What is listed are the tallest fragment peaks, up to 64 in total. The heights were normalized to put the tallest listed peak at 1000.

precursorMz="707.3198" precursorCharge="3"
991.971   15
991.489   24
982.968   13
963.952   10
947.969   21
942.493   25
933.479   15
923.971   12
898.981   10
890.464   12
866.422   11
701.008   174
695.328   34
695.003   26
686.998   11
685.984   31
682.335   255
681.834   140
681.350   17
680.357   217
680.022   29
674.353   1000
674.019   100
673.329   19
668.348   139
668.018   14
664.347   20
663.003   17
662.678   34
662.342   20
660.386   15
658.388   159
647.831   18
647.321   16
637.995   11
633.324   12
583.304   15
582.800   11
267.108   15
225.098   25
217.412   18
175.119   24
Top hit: HEDANKAVEEMNGKEM(ox)SGK [speculative, 35%] or HEDANKAVEEM(ox)NGKEMSGK [speculative, 20%]
Precursor neutral mass: 2118.938 Da
Fragment matches for the leading candidate: b2 (267.11) | prec-CH4SO+++ (685.98) | y6 (695.33)

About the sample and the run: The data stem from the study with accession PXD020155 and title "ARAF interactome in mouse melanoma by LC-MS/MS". Derived from Mus musculus. Sample details: strain: NRAS-mutated mouse melanoma cells; material: cultured melanoma cells; medium: HAM F-12 with 10% fetal bovine serum; extract: anti-ARAF immunoprecipitation, on-bead tryptic digest. Proteins were subjected to digestion with trypsin. Data were collected with HCD fragmentation on Q Exactive HF-X.